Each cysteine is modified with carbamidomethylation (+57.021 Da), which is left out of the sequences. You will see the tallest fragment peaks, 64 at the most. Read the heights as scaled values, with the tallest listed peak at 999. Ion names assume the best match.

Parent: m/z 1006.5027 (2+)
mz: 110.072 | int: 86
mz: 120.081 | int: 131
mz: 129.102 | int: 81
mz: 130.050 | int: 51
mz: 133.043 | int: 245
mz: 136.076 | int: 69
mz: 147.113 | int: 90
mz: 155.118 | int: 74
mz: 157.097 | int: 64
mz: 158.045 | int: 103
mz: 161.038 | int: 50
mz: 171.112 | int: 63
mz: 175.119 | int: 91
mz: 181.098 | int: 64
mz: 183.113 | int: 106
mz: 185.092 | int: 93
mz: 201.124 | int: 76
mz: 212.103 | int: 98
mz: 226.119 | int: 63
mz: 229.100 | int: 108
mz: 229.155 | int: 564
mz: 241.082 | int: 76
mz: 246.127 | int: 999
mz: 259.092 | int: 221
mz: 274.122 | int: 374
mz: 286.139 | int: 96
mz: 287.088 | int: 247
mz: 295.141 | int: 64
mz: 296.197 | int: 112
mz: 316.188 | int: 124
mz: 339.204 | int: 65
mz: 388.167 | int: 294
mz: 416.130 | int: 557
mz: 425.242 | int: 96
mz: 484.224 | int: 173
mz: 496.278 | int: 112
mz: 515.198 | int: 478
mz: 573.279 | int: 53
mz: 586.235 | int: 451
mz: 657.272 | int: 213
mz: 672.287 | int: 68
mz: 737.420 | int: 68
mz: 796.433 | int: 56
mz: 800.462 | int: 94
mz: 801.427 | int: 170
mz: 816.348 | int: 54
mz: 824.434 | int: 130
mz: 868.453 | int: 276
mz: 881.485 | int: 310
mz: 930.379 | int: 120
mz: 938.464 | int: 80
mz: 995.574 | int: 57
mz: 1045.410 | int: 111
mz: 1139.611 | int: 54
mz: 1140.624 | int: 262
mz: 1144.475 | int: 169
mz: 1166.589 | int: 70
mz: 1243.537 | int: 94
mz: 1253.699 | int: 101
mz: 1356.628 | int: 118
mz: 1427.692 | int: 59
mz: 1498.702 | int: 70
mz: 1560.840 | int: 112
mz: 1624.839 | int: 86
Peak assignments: 110.07 [Imm-H] | 120.08 [Imm-F] | 133.04 [a1] | 229.16 [y2] | 246.13 [a2] | 274.12 [b2] | 316.19 [y3] | 339.20 [int(PQI)] | 388.17 [b3] | 737.42 [y7-CH4SO] | 801.43 [y7] | 938.46 [y8] | 1166.59 [y10] | 1560.84 [y14-CH4SO] | 1624.84 [y14]
Ranking:
1. CINPTFILDHPQIM(+15.99)SPL: fair
Precursor neutral mass: 2010.991 Da

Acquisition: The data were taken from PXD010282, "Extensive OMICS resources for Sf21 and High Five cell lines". Species in the dataset: Spodoptera frugiperda and Trichoplusia ni. The sample: strain: Sf21; material: cells; extract: tryptic peptides, high pH reversed-phase prefractionated; method: MaxQuant Andromeda peak list, HCD FTMS. The enzyme used for digestion was trypsin. Peaks come from MaxQuant's processed lists, in which most multiply charged fragments are given as 1+.